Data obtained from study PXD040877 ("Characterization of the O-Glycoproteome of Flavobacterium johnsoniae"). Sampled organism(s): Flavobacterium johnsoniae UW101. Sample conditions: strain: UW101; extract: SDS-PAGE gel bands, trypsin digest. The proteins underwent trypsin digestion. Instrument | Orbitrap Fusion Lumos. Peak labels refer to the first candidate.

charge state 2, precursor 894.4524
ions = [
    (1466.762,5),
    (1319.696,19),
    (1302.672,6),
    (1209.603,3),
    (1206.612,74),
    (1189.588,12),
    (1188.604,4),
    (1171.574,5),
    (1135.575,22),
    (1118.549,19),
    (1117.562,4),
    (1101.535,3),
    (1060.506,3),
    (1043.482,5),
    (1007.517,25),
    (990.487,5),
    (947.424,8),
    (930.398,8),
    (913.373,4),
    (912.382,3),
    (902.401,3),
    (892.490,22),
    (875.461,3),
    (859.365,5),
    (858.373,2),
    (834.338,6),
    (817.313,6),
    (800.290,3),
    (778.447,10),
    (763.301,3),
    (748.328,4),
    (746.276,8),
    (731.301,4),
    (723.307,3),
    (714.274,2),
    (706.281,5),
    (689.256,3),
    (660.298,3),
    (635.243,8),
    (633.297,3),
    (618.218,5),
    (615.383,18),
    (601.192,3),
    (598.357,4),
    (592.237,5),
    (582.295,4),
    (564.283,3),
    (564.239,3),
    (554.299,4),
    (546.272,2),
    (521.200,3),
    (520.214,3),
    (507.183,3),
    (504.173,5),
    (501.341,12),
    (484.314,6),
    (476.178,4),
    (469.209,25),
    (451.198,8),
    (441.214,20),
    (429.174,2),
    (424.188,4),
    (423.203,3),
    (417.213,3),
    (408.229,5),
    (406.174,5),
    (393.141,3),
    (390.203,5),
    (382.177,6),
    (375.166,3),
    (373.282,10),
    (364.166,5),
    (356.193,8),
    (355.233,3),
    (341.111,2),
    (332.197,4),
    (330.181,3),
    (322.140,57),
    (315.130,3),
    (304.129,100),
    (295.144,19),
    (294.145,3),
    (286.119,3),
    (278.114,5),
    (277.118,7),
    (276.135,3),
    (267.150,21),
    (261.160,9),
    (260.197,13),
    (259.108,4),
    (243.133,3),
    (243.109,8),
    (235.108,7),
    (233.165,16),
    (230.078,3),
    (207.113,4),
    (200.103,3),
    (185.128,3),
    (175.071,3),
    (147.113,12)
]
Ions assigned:
* 147.113 = y1 +K
* 260.197 = y2 +L
* 373.282 = y3 +L
* 501.341 = y4 +Q
* 615.383 = y5 +N
* 778.447 = y6 +Y
* 892.490 = y7 +N
* 1007.517 = y8 +D
* 1135.575 = y9 +Q
* 1206.612 = y10 +A
* 1319.696 = y11 +I
* 1466.762 = y12 +F
* 175.071 = b2 +SS
* 322.140 = b3 +F
* 469.209 = b4 +F
* 582.295 = b5 +I
* 484.314 = y4-NH3
* 598.357 = y5-NH3
* 875.461 = y7-NH3
* 990.487 = y8-NH3
* 1117.562 = y9-H2O
* 1118.549 = y9-NH3
* 1188.604 = y10-H2O
* 1189.588 = y10-NH3
* 1302.672 = y11-NH3
* 304.129 = b3-H2O
* 451.198 = b4-H2O
* 564.283 = b5-H2O
* 294.145 = a3
* 441.214 = a4
* 554.299 = a5
* 185.128 = int IA
* 200.103 = int AQ
* 207.113 = int SF-CO
* 230.078 = int DN
* 233.165 = int FI-CO
* 235.108 = int SF
* 243.109 = int NQ
* 261.160 = int FI
* 267.150 = int FF-CO
* 278.114 = int NY
* 295.144 = int FF
* 315.130 = int AQD
* 332.197 = int FIA
* 355.233 = int QLL
* 356.193 = int NQL
* 364.166 = int SFF-H2O
* 382.177 = int SFF
* 393.141 = int DNY
* 406.174 = int YNQ
* 408.229 = int FFI
* 429.174 = int AQDN
* 507.183 = int DNYN
* 520.214 = int NYNQ
* 521.200 = int QDNY
Candidates:
  SSFFIAQDNYNQLLK	very strong
Modifications: none
Molecular formula: C82H122N20O25
Share of listed intensity explained: 79%
Cleavages seen: 13 of 14
From protein: Secretion system C-terminal sorting domain-containing protein (Fjoh_3296, A5FEQ3)
Residues: 516-530
Protein's organism: Flavobacterium johnsoniae